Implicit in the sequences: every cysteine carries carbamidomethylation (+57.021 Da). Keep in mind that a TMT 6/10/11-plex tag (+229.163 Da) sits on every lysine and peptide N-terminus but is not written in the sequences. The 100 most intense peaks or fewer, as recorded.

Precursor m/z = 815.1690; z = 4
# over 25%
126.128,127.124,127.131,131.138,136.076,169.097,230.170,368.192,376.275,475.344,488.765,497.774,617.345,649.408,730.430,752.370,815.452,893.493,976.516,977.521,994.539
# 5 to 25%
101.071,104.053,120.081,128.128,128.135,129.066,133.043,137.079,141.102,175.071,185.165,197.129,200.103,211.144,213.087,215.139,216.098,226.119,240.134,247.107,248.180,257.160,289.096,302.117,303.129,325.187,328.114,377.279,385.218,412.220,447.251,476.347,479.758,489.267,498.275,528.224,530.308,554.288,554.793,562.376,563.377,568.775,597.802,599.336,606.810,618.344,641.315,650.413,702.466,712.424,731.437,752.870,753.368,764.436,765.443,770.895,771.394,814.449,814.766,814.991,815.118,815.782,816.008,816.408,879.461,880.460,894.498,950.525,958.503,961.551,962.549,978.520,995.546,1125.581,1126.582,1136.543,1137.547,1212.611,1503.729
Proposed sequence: AATGSLYTMSSQLTLPAAQCPDDSSVK
Assignment confidence: 99%
Mods: only the fixed ones | Elemental formula: C133[13C]8H231N33[15N]2O48S2 | Cleavages seen: 16 of 26 | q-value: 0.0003 | Order not shown by the fragments: A1-G4, S11-L15, P16-Q19
Peak assignments: y1 376.275; y2 475.344; y3 562.376; y4 649.408; y5 764.436; y6 879.461; y7 976.516; y7(2+) 488.765; y8 1136.543; y8(2+) 568.775; y12 1503.729; y12(2+) 752.370; b4 530.308; b5 617.345; b6 730.430; b7 893.493; b8 994.539; b9 1125.581; b10 1212.611; y7-18 958.503; y7-18(2+) 479.758; b5-18 599.336; b6-18 712.424; internal PA-28 141.102; internal PA 169.097; internal SS 175.071; internal LT-18 197.129; internal AQ 200.103; internal LP 211.144; internal PD 213.087; internal LT 215.139; internal SQ 216.098; internal PAA 240.134; internal QC 289.096; internal SSQ 303.129; internal PDD 328.114; internal PAAQ 368.192; internal PAAQC 528.224; Imm-Q 101.071; Imm-M 104.053; Imm-C(cam) 133.043; Imm-Y 136.076; tag ion 230.170; reporter 126.128; reporter 127.124; reporter 127.131; reporter 128.128; reporter 128.135; reporter 131.138; Imm-Y 13C 137.079; y1 13C 377.279; y2 13C 476.347; y7(2+) 13C 489.267; y3 13C 563.377; b5 13C 618.344; y4 13C 650.413; b6 13C 731.437; y12(2+) 13C 752.870; y12(2+) 13C2 753.368; y5 13C 765.443; y6 13C 880.460; b7 13C 894.498; y7 13C 977.521; y7 13C2 978.520; b8 13C 995.546; b9 13C 1126.582; y8 13C 1137.547

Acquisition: Sample from Canis lupus familiaris. The study profiles cerebrospinal fluid proteins in dogs with intervertebral disc herniation and in healthy control dogs, to find disease-related proteins and pathways. Nine affected and six healthy dogs were labelled with TMT 10-plex across two multiplexed experiments, each including a pooled internal standard. Metabolomics was done separately. enzyme=trypsin. MS instrument: Q Exactive Plus.